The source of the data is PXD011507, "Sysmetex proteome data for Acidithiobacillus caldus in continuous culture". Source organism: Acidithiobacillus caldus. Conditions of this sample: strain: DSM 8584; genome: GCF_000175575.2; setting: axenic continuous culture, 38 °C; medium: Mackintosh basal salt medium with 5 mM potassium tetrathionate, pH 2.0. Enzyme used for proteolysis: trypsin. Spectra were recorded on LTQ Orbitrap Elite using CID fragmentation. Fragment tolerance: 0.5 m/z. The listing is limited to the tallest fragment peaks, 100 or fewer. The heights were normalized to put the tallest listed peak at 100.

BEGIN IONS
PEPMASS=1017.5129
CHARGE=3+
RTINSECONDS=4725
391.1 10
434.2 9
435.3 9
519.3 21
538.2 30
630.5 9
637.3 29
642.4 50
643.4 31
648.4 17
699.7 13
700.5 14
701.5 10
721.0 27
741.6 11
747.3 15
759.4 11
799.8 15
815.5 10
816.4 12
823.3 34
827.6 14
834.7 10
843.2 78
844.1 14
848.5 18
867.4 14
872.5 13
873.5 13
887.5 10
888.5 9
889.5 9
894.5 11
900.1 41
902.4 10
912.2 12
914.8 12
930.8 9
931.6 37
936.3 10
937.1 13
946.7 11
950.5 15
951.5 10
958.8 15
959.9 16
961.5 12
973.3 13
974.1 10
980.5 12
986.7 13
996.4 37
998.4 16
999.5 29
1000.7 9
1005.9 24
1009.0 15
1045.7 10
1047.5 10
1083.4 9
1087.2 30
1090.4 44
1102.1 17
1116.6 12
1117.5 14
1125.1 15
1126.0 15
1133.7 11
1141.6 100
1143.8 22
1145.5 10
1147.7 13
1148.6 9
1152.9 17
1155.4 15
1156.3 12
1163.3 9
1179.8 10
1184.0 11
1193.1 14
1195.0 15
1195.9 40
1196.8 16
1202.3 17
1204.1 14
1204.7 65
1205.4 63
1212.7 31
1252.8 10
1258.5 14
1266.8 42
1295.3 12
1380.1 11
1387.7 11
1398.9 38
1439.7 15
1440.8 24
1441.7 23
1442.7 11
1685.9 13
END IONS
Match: YQPQLDALRETVESLQSMLTVEGGTER 0.90
PTMs: none; Error: +4.7 ppm; Backbone bonds with an ion: 10 of 26; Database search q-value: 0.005; Protein match: Uncharacterized protein (BAE27_08040, A0A1E7YMT1); Protein positions: 62-88; Organism: Acidithiobacillus caldus
Ion assignments:
m/z 519.3: y(5)
m/z 630.5: b(5)
m/z 648.4: y(6)
m/z 747.3: y(7)
m/z 816.4: b(7)
m/z 848.5: y(8)
m/z 872.5: b(15)^2
m/z 961.5: y(9)
m/z 1045.7: b(18)^2
m/z 1102.1: b(19)^2
m/z 1152.9: b(20)^2
m/z 1202.3: b(21)^2 or y(22)-18^2
m/z 1266.8: b(22)^2
m/z 1295.3: b(23)^2
m/z 1380.1: y(25)^2